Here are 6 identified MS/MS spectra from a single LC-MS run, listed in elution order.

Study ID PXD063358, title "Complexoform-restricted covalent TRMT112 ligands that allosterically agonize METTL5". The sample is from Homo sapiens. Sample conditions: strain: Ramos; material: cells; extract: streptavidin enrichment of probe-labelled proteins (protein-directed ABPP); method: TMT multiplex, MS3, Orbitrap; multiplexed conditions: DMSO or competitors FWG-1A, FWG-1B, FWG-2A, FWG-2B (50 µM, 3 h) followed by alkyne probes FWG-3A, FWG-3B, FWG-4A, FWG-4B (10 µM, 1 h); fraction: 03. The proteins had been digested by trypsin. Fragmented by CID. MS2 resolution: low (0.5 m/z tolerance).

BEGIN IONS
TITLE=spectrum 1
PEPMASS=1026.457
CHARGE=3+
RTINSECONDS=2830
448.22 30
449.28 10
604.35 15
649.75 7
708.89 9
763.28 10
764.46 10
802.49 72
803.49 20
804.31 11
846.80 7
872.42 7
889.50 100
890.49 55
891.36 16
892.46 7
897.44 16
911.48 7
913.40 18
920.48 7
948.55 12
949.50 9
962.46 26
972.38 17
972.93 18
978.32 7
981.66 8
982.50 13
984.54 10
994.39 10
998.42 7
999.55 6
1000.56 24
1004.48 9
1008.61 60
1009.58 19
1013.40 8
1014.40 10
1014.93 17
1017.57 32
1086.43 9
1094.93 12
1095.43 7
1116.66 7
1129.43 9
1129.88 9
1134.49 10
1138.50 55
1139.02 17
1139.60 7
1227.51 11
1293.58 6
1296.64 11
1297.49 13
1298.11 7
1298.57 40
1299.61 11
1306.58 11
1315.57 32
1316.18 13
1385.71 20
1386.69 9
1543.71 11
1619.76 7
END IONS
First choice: [TMTpro]-M[Oxidation]GSDGESDQASGTSSDEVQSPTGVC[Carbamidomethyl]LR, fairly high, 90%
Fragment matches:
| m/z | ion |
|---|---|
| 448.22 | y_3 |
| 604.35 | y_5 |
| 802.49 | y_7 |
| 889.50 | y_8 |
| 1017.57 | y_9 |
| 1116.66 | y_10 |
| 846.80 | y_16^2+ |
| 897.44 | b_6 |
| 984.54 | b_7 |
| 1227.51 | b_9 |
| 1298.57 | b_10 |
| 1385.71 | b_11 |
| 1543.71 | b_13 |
| 1094.93 | b_19^2+ |
| 1138.50 | b_20^2+ |
| 1315.57 | b_24^2+ |
| 872.42 | y_8-NH3 |
| 1000.56 | y_9-NH3 |
| 972.38 | b_17-H2O^2+ |
| 1306.58 | b_24-H2O^2+ |
| 449.28 | y_3 iso1 |
| 803.49 | y_7 iso1 |
| 1299.61 | b_10 iso1 |
| 1386.69 | b_11 iso1 |

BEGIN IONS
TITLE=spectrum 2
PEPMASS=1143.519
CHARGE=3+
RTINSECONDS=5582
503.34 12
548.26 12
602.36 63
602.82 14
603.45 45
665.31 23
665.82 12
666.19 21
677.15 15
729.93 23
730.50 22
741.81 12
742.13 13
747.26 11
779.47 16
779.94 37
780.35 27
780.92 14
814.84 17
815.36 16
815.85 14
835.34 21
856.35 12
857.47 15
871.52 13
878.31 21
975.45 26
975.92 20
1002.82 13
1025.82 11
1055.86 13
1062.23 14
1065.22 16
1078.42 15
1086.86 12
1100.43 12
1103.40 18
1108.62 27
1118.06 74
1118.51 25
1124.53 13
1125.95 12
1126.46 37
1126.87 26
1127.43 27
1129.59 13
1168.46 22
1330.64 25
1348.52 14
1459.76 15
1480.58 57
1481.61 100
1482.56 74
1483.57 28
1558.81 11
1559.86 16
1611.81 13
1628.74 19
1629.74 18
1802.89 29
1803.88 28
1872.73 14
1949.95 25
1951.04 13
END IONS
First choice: [TMTpro]-VVVPATEEEAEVDEFPTDGEM[Oxidation]SAQEEDR, fairly high, 90%
Fragment matches:
| m/z | ion |
|---|---|
| 548.26 | y_4 |
| 747.26 | y_6 |
| 1480.58 | y_13 |
| 503.34 | b_2 |
| 602.36 | b_3 |
| 871.52 | b_6 |
| 1129.59 | b_8 |
| 975.45 | b_15^2+ |
| 1065.22 | b_17-H2O^2+ |

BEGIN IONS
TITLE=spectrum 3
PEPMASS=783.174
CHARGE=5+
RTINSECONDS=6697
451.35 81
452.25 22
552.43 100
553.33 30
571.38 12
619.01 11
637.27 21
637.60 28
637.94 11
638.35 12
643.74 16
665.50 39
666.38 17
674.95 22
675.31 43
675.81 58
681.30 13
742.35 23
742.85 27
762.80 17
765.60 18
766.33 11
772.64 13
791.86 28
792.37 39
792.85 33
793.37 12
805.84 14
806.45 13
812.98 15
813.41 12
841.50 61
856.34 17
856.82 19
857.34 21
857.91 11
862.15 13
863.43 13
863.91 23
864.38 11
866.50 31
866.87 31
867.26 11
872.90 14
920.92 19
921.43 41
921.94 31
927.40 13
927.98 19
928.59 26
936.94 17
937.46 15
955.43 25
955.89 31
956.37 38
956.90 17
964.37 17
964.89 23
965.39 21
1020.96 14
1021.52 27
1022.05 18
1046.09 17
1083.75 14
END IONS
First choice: [TMTpro]-RQDEDYDEQVEESLQDEDDNDVYILTK[TMTpro], fairly high, 90%
Fragment matches:
| m/z | ion |
|---|---|
| 451.35 | y_1 |
| 552.43 | y_2 |
| 665.50 | y_3 |
| 742.35 | b_9^2+ |
| 792.37 | b_10^2+ |
| 920.92 | b_12^2+ |
| 964.37 | b_13^2+ |
| 1020.96 | b_14^2+ |
| 571.38 | b_2-H2O |
| 452.25 | y_1 iso1 |
| 553.33 | y_2 iso1 |
| 666.38 | y_3 iso1 |

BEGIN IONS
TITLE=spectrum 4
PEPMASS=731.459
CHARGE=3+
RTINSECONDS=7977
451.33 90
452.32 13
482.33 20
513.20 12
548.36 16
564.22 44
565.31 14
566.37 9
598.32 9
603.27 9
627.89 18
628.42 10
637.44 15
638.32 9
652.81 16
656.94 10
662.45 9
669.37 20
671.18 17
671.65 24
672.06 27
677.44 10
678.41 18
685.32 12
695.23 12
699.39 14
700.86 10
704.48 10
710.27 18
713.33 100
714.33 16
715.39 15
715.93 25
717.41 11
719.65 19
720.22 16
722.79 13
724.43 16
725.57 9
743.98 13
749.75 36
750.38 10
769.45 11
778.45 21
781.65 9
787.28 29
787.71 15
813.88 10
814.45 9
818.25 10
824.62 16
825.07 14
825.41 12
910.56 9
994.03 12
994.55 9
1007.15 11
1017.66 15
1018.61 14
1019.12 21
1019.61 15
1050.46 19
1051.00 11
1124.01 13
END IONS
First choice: [TMTpro]-K[TMTpro]LIYQTLSWK[TMTpro], high, 99%
Fragment matches:
| m/z | ion |
|---|---|
| 451.33 | y_1 |
| 637.44 | y_2 |
| 724.43 | y_3 |
| 672.06 | y_8^2+ |
| 564.22 | b_4^2+ |
| 627.89 | b_5^2+ |
| 678.41 | b_6^2+ |
| 778.45 | b_8^2+ |
| 452.32 | y_1 iso1 |
| 725.57 | y_3 iso1 |

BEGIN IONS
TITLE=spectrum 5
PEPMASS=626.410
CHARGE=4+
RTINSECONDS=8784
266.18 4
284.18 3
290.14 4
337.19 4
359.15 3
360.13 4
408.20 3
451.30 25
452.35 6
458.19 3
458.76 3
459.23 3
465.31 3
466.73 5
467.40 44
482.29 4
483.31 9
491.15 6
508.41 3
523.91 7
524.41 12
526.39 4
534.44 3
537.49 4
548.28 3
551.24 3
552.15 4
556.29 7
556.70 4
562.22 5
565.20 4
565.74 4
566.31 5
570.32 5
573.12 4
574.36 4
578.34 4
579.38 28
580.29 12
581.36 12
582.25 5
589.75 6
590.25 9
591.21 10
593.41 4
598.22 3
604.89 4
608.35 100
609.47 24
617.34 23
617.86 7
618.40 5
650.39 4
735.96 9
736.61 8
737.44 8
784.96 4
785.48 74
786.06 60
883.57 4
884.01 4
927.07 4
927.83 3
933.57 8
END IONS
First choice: [TMTpro]-LK[TMTpro]LPSIPLVPVSAQK[TMTpro], high, 99%
Fragment matches:
| m/z | ion |
|---|---|
| 451.30 | y_1 |
| 579.38 | y_2 |
| 650.39 | y_3 |
| 933.57 | y_6 |
| 467.40 | y_6^2+ |
| 735.96 | b_8^2+ |
| 785.48 | b_9^2+ |
| 452.35 | y_1 iso1 |
| 580.29 | y_2 iso1 |

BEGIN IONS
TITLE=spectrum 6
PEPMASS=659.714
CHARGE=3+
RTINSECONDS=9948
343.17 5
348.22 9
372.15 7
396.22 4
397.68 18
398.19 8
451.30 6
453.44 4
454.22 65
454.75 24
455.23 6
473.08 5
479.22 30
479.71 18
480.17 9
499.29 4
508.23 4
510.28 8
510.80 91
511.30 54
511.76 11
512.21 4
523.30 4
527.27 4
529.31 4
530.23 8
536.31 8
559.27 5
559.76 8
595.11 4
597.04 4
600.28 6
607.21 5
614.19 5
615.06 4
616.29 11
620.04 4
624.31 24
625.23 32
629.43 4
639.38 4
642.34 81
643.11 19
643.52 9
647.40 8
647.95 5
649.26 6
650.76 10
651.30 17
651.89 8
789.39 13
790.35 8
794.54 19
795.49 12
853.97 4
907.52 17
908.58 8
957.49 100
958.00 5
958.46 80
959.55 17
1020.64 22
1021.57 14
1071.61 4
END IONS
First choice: [TMTpro]-SVGVFLLPAPYWAPR, high, 99%
Fragment matches:
| m/z | ion |
|---|---|
| 343.17 | y_3 |
| 529.31 | y_4 |
| 789.39 | y_6 |
| 957.49 | y_8 |
| 479.22 | y_8^2+ |
| 647.40 | b_4 |
| 794.54 | b_5 |
| 907.52 | b_6 |
| 1020.64 | b_7 |
| 510.80 | b_7^2+ |
| 559.76 | b_8^2+ |
| 530.23 | b_3-H2O |
| 629.43 | b_4-H2O |
| 790.35 | y_6 iso1 |
| 795.49 | b_5 iso1 |
| 908.58 | b_6 iso1 |
| 1021.57 | b_7 iso1 |